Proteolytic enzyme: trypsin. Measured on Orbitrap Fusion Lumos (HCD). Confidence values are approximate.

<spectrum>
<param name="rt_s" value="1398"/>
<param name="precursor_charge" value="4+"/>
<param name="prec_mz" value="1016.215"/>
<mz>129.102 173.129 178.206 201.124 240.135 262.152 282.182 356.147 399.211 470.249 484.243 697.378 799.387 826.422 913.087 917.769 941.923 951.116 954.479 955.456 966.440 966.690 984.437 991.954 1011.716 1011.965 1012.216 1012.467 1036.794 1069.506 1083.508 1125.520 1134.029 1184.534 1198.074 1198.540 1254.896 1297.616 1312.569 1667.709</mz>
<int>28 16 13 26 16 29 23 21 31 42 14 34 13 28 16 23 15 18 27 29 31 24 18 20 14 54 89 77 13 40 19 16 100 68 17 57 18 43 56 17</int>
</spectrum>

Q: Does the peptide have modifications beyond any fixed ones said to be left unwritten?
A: None.

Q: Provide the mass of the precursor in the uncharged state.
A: The m/z less the proton mass (1.00728), all multiplied by 4, is 4060.831 Da.

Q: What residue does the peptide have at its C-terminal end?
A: The residue is arginine (R).

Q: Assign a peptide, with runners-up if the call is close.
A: VTVSSDHEEVDNPEEKPEEEKEEVIDDQENLAHSR, probability 99%

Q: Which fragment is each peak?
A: 173.129 a2+, 201.124 b2+, 262.152 y2+, 282.182 b3-H2O+, 356.147 internal-PEE, 399.211 y3+, 470.249 y4+, 484.243 internal-PEEK, 697.378 y6+, 826.422 y7+, 954.479 y8+, 955.456 y24+++, 984.437 b9+, 1011.716 precursor-H2O++++, 1011.965 precursor-NH3++++, 1012.216 precursor-NH3++++ 13C, 1012.467 y17-NH3++, 1036.794 b27+++, 1069.506 y9+, 1083.508 b10+, 1125.520 y19-NH3++, 1134.029 y19++, 1184.534 y10+, 1198.074 y20++, 1254.896 y32+++, 1297.616 y11+, 1312.569 b12+, 1667.709 b15+